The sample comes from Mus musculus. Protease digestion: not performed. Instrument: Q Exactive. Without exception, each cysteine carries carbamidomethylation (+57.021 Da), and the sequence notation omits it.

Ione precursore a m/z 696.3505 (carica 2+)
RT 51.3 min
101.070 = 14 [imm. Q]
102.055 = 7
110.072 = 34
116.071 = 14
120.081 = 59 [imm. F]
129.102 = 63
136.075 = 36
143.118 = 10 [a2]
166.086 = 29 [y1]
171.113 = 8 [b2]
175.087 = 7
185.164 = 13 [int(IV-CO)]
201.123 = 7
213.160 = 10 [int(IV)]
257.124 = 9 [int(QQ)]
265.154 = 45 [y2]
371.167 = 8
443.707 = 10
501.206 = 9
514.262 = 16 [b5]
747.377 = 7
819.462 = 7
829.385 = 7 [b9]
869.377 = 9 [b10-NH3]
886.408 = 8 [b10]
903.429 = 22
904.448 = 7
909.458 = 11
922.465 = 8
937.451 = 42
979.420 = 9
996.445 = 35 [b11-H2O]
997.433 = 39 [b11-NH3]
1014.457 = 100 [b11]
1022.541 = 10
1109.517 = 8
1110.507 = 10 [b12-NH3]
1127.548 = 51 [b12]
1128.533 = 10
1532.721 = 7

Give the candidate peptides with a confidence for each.
1. LGSQQGSNGGQIVF - 0.99

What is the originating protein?
Gastricsin (Pgc, Q9D7R7), residues 217 to 230.

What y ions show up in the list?
y1 and y2.

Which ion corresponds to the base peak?
m/z 1014.457 is assigned as b11, that is, the first 11 residues (LGSQQGSNGGQ), charge 1+.

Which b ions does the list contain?
b2, b5, b9, b10, b11 and b12.